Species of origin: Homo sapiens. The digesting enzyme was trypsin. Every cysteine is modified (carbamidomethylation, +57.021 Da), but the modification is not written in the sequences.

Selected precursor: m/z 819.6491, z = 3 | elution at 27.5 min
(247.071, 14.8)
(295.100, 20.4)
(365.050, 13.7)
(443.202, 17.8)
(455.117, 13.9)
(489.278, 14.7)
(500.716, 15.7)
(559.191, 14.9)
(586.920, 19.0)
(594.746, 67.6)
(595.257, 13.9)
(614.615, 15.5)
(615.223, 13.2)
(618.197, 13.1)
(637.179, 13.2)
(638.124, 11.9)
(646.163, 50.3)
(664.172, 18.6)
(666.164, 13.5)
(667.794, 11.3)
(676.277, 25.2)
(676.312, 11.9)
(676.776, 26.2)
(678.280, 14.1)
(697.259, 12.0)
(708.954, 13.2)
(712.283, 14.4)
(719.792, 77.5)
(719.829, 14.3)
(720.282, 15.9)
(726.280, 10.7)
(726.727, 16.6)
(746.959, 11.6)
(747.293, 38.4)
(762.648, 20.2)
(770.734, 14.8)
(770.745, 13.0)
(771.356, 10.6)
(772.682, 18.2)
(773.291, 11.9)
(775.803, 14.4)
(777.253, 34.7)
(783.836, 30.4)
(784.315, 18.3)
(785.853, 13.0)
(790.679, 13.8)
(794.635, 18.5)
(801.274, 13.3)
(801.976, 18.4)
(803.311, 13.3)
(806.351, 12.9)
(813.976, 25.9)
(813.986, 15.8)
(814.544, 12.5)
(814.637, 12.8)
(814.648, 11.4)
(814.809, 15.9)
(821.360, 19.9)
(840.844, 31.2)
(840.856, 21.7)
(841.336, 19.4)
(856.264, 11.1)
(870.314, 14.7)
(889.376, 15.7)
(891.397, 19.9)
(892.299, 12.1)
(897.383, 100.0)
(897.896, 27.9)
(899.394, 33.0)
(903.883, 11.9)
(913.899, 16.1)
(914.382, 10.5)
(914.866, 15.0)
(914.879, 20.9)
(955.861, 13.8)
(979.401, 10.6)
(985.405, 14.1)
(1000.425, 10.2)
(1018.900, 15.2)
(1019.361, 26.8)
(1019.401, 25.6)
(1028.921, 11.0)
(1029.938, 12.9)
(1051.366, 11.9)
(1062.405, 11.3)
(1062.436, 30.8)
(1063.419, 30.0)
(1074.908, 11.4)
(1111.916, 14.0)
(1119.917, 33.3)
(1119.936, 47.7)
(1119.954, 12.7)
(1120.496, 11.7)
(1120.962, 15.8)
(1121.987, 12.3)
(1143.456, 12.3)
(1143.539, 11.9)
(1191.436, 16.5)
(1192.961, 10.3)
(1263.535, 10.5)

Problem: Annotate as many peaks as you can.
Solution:
y18 2+: 897.383
y15 2+: 719.792
y13 2+: 594.746
b5-H2O: 646.163
y21 2+: 1119.936
b6: 777.253
y17 2+: 840.844
y16 2+: 783.836
b8: 1019.361
y14 2+ isotope: 676.776
precursor-NH3 3+: 813.976
y19 2+ isotope: 1019.401
y14 2+: 676.277
b5: 664.172
y10 2+: 443.202
y11 2+: 500.716
y19 2+: 1018.900
y21 3+: 746.959
y20 2+: 1062.405
y9: 771.356
y11: 1000.425

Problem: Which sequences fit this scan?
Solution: SMDSY[Phospho]LNQSYGMDNHSGGGGGSR (confidence 99%)